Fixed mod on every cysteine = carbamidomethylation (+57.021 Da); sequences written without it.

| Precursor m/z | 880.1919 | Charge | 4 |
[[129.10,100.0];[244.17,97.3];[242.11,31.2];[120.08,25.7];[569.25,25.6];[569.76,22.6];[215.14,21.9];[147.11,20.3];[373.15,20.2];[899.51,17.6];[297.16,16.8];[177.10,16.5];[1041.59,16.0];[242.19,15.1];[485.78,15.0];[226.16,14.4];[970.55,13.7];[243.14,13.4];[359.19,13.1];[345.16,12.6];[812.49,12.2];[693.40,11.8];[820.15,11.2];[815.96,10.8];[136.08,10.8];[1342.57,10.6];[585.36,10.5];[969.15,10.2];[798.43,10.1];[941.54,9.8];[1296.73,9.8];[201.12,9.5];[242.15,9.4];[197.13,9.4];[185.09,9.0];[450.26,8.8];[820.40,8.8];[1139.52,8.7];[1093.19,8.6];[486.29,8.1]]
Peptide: KLPSGMPSSLETFYGDHNDISSIAAGDLKELPK (0.90)
Modifications: none; Formula: C155H245N39O52S; Calculated mass: 3516.7447 Da; Precursor mass error: -1.7 ppm; Matched intensity: 61%; Bonds covered: 9 of 32; Observed mass: 3516.738 Da; Residues the ladder does not order: K1-L2, P3-G5, M6-S8, S9-I23, G26-K29, E30-L31
Labelled peaks: F immonium 120.08, y1-H2O 129.10, Y immonium 136.08, y1 147.11, y2-H2O 226.16, internal-PSG 242.11, b5^2 242.15, b2 242.19, y2 244.17, internal-SSIA 359.19, internal-PSGM 373.15, y8^2 450.26, y9^2 485.78, y4 486.29, b8 798.43, y8 899.51, y9 970.55, y10 1041.59

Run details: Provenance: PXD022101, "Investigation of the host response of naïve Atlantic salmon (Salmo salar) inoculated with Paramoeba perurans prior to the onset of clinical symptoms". Taxon: Salmo salar. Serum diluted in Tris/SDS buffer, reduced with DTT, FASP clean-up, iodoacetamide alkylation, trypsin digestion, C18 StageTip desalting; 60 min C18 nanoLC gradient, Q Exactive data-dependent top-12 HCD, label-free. Recorded for this sample: material: blood serum. Digestion enzyme: trypsin. MS/MS on Q Exactive, fragmentation by HCD.